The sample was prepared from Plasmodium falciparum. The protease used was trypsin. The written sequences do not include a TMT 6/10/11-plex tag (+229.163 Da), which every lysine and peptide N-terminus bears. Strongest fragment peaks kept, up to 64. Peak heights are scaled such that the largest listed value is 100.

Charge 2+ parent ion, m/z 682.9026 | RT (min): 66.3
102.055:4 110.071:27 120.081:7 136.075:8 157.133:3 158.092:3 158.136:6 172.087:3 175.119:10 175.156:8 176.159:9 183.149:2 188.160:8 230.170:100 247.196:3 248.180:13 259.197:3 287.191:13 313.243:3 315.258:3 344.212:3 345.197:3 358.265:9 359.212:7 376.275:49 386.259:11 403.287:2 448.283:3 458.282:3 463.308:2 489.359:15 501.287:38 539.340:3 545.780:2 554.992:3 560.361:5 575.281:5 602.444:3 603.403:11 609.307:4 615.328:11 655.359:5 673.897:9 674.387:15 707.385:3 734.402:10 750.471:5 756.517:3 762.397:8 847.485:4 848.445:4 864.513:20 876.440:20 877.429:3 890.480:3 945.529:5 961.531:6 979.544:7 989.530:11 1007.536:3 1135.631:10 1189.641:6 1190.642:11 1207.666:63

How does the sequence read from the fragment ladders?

Precursor neutral mass is 1363.791 Da (m/z 682.9026, charge state 2+).

y ladder, starting at 19.018 for water plus a proton, read from the C-terminus:
y1 376.275: +357.257 = K(+229.16)
y2 489.359: +113.084 = L/I
y3 603.403: +114.044 = N
y4 750.471: +147.068 = F
y5 864.513: +114.042 = N
y6 979.544: +115.031 = D
Delta (MH+ - last y): 385.25 = a gap (could be R, or G + V, after taking off the terminal +229.16, in either order)

The b ions, taken from the N-terminus, build up from a proton (1.007):
b1 287.191: +286.184 = G with the terminal +229.16
b2 386.259: +99.068 = V
b3 501.287: +115.028 = D
b4 615.328: +114.041 = N
b5 762.397: +147.069 = F
b6 876.440: +114.043 = N
b7 989.530: +113.090 = L/I
Interval from the last b ion to the full peptide (MH+ less H2O): 357.26 = K(+229.16)

The peptide GVDNFNIK is the match, with a theoretical mass of 1363.787 Da. These steps cannot tell L from I.

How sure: firm
Assignments:
230.170: whole tag
376.275: y1+
501.287: b3+
876.440: b6+
864.513: y5+
674.387: precursor-NH3++
489.359: y2+
287.191: b1+
989.530: b7+
386.259: b2+
603.403: y3+
615.328: b4+
734.402: a5+
358.265: a2+
673.897: precursor-H2O++
762.397: b5+
979.544: y6+
120.081: immonium F
961.531: y6-H2O+
750.471: y4+
848.445: a6+
847.485: y5-NH3+
259.197: a1+